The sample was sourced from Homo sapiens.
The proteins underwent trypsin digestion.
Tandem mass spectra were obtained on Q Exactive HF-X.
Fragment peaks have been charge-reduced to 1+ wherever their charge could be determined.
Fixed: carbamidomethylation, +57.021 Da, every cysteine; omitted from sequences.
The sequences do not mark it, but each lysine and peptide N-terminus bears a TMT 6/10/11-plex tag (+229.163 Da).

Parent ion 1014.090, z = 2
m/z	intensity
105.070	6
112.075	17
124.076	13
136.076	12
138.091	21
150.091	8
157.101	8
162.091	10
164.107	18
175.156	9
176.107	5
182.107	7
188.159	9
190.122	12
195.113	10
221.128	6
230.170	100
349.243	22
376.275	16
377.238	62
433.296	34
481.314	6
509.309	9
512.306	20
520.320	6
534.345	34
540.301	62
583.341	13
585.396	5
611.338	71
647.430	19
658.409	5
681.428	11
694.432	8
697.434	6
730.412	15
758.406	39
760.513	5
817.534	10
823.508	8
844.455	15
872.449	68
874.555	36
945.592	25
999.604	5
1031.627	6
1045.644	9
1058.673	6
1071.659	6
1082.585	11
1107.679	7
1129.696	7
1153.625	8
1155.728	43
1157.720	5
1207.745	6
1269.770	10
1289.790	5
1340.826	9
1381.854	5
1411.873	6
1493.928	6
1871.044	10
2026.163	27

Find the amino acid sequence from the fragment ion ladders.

Taking the precursor at m/z 1014.090 with its charge of 2+, we get a neutral mass of 2026.165 Da.

y ions in order from the C-terminus, measured from water plus a proton (19.018):
y1 376.275: +357.257 = K(+229.16)
y2 433.296: +57.021 = G
y3 534.345: +101.049 = T
y4 647.430: +113.085 = L/I
y5 760.513: +113.083 = L/I
y6 817.534: +57.021 = G
y7 874.555: +57.021 = G
y8 945.592: +71.037 = A
y9 1058.673: +113.081 = L/I
y10 1155.728: +97.055 = P
y11 1269.770: +114.042 = N
Step from the last y ion to MH+: 757.40 = an open gap

b fragments, read from the N-terminus, starting with one proton (1.007):
b1 377.238: +376.231 = F with the terminal +229.16
b2 540.301: +163.063 = Y
b3 611.338: +71.037 = A
b4 758.406: +147.068 = F
b5 872.449: +114.043 = N
b7 1082.585: +210.136 = perhaps L/I + P (order unknown)
b8 1153.625: +71.040 = A

The spectrum matches FYAFNPLAGGLLTGK, whose calculated mass is 2026.166 Da. The ladders do not distinguish L from I.

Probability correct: 99%
Annotated peaks:
- imm. Y, 136.076
- tag ion, 230.170
- a1, 349.243
- y1, 376.275
- b1, 377.238
- y2, 433.296
- int(PLAGGL), 509.309
- a2, 512.306
- y3, 534.345
- b2, 540.301
- a3, 583.341
- b3, 611.338
- y4, 647.430
- a4, 730.412
- b4, 758.406
- y5, 760.513
- y6, 817.534
- a5, 844.455
- b5, 872.449
- y7, 874.555
- y8, 945.592
- y9, 1058.673
- b7, 1082.585
- b8, 1153.625
- y10, 1155.728
- y11, 1269.770